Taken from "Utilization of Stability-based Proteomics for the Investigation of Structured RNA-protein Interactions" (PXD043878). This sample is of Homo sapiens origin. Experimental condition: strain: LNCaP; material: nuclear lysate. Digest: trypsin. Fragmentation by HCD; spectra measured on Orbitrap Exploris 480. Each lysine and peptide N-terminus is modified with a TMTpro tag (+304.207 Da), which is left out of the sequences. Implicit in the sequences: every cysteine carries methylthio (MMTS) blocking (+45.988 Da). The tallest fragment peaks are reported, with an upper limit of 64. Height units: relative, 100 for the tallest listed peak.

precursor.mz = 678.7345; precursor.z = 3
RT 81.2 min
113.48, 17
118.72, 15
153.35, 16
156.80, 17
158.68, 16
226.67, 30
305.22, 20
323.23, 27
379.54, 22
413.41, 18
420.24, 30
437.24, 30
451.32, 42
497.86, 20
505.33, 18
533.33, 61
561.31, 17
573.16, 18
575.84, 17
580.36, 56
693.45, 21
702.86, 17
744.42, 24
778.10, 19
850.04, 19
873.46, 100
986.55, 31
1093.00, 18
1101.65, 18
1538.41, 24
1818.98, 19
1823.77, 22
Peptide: DLPNELIELLEK 0.99
PTMs: only the fixed ones
Chemical formula: C80[13C]14H158N16[15N]4O28
Error: -4.4 ppm
Explained intensity: 48%
Cleavages seen: 8 of 11
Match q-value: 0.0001
Order taken from the database: P3-N4, I7-L9
Fragment assignments: 873.46 [b(5)] | 533.33 [b(2)] | 580.36 [y(2)] | 451.32 [y(1)] | 986.55 [b(6)] | 420.24 [b(1)] | 744.42 [b(4)] | 693.45 [y(3)] | 305.22 [cleaved tag] | 505.33 [a(2)]